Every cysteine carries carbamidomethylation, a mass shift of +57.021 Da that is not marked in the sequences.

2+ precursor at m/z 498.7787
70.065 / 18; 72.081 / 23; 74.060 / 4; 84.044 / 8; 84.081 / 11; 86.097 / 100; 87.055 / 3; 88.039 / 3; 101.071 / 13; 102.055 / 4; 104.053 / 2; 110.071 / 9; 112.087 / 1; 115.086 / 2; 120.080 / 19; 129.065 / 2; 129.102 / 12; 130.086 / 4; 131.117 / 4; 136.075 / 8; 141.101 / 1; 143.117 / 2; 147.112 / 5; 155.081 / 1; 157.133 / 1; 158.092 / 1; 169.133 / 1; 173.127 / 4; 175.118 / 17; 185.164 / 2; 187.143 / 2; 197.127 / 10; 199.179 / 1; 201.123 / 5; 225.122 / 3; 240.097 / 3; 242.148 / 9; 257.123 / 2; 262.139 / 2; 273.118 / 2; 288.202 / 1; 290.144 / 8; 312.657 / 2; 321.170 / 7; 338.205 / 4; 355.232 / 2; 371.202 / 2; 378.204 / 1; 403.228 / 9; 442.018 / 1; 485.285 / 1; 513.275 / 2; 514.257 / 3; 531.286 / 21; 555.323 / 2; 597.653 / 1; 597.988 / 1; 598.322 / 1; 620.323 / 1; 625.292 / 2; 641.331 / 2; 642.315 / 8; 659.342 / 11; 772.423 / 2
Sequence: (pyro)-QILQQLDR
Assignment confidence: 99%
Molecular formula: C43H73N13O14
Calculated mass: 995.5400 Da
Mass error: +2.9 ppm
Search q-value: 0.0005
Neutral mass: 995.543 Da
Residues whose order the peaks leave open: Q1-I2
Peak labels: {"84.044": "a1", "86.097": "immonium L/I", "88.039": "immonium D", "101.071": "immonium Q", "112.087": "immonium R-NH3", "158.092": "y1-NH3", "175.118": "y1", "197.127": "a2", "225.122": "b2", "242.148": "LQ internal", "257.123": "QQ internal", "273.118": "y2-NH3", "290.144": "y2", "321.170": "y5-H2O²⁺", "338.205": "b3", "355.232": "ILQ internal", "378.204": "y6-NH3²⁺", "403.228": "y3", "513.275": "y4-H2O", "514.257": "y4-NH3", "531.286": "y4", "641.331": "y5-H2O", "642.315": "y5-NH3", "659.342": "y5", "772.423": "y6"}

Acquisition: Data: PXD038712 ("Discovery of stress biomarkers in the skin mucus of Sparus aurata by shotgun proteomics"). Taxonomy: Sparus aurata. Proteins were subjected to digestion with trypsin. The mass spectrometer was Q Exactive.